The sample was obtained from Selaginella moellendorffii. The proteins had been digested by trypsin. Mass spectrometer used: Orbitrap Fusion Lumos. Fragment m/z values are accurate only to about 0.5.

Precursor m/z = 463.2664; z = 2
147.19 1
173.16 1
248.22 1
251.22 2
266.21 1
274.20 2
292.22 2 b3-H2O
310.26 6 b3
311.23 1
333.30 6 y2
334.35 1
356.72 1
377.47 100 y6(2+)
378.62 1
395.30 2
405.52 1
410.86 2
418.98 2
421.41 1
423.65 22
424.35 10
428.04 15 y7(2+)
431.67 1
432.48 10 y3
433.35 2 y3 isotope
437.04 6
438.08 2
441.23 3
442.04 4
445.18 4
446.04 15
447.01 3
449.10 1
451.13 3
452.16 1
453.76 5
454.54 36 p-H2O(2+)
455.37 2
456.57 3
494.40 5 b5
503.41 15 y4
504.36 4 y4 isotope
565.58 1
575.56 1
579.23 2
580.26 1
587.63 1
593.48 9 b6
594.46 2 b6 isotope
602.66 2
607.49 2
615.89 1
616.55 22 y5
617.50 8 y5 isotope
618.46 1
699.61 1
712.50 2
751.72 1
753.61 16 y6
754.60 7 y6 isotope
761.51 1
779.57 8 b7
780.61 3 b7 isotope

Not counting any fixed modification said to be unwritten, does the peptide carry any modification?
The answer is no.

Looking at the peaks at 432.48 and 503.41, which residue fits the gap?
Gap of 70.93 observed, consistent with residue mass 71.04 for alanine (A).

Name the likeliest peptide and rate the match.
  ATHLAVWK (confidence 99%)